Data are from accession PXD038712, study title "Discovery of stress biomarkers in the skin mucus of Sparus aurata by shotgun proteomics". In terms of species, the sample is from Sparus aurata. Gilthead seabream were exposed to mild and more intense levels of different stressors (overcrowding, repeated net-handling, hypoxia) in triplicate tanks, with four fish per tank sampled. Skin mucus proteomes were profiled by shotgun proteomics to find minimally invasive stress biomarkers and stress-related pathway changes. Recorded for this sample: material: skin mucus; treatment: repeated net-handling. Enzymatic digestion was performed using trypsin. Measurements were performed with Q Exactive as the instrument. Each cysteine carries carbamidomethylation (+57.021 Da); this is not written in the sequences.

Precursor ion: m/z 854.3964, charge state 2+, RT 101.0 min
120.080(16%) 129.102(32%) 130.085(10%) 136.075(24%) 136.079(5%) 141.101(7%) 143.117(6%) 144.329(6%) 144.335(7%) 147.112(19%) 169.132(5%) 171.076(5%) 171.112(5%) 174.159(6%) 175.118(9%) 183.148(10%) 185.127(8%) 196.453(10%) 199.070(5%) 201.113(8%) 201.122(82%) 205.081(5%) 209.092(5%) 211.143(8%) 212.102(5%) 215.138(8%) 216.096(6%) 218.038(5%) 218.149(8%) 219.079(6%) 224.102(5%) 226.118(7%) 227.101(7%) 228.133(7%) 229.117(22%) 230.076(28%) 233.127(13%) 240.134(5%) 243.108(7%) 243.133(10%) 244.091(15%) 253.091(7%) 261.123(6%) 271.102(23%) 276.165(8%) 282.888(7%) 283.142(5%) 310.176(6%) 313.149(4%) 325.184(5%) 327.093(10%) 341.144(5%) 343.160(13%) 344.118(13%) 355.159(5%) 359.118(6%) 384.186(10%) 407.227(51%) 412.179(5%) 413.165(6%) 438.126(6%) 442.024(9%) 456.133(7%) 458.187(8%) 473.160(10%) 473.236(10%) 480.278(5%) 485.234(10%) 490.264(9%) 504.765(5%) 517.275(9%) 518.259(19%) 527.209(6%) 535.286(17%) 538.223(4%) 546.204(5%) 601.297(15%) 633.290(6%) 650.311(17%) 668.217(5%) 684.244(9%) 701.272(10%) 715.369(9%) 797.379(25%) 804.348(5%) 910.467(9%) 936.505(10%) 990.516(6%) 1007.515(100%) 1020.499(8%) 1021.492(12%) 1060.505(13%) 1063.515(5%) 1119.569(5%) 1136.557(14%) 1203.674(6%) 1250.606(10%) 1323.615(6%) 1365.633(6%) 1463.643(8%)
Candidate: DINDNEPLFDQPYK
Conf.: confident
Mods: none; Molecular formula: C76H110N18O27; Mass error: -0.3 ppm; Share of listed intensity explained: 63%; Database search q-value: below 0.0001; Protein's organism: Sparus aurata
Peaks accounted for:
y8	1007.515
a2	201.122
y3	407.227
y1-H2O	129.102
internal-ND	230.076
y6	797.379
imm. Y	136.075
b2	229.117
y1	147.112
y4-NH3	518.259
y5	650.311
y4	535.286
imm. F	120.080
internal-PLFDQ	601.297
internal-NE	244.091
y9	1136.557
internal-PY-CO	233.127
internal-NDN	344.118
b3	343.160
internal-PLFD	473.236
b6	701.272
y10	1250.606
y1-NH3	130.085
internal-NDNE	473.160
internal-PL-CO	183.148
b6-NH3	684.244
y4-H2O	517.275
y7	910.467
b4	458.187
internal-PL	211.143
internal-EP	227.101
internal-IN	228.133
internal-QP	226.118
y11	1365.633
internal-PY	261.123
y2	310.176
internal-NE-CO	216.096
internal-DNE	359.118
y5-NH3	633.290
internal-EP-H2O	209.092
internal-NEP	341.144